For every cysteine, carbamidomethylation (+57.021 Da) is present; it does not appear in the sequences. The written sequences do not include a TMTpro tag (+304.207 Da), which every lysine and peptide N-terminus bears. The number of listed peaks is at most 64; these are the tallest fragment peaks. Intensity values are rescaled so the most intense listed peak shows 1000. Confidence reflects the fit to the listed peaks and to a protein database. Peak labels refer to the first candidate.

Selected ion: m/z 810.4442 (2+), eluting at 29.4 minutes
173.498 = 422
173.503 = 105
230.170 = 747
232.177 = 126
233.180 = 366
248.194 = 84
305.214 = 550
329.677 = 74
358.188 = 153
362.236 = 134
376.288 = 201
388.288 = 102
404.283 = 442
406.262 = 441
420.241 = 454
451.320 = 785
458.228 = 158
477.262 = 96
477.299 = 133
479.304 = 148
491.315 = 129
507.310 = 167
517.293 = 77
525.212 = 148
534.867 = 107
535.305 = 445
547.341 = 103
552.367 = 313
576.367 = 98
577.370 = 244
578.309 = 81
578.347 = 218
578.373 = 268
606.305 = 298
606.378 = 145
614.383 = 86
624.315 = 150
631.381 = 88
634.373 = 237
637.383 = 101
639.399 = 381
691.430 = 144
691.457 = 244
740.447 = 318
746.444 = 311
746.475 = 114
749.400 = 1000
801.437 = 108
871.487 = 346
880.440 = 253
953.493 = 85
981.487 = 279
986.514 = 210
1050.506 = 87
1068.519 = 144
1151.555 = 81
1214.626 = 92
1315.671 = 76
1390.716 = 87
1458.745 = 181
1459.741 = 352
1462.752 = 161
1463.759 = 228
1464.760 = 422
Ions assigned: {"451.320": "y1", "552.367": "y2", "639.399": "y3", "740.447": "y4", "871.487": "y5", "986.514": "y6", "1214.626": "y8", "406.262": "b1", "535.305": "b2", "634.373": "b3", "749.400": "b4", "880.440": "b5", "981.487": "b6", "1068.519": "b7", "517.293": "b2-H2O", "1050.506": "b7-H2O", "1151.555": "b8-H2O", "507.310": "a2", "606.378": "a3", "953.493": "a6", "801.437": "precursor-H2O++", "305.214": "intact tag"}
Best candidate: TEVDMTSTK
Estimated probability: 99%
Monoisotopic mass: 1618.8733 Da; Bonds covered: 8 of 8; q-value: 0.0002; Species: Rattus norvegicus

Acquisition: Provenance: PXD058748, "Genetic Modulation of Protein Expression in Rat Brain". The sample analysed here came from Rattus norvegicus. The sample: material: whole brain. The protease used was trypsin. These are HCD spectra acquired on Orbitrap Fusion.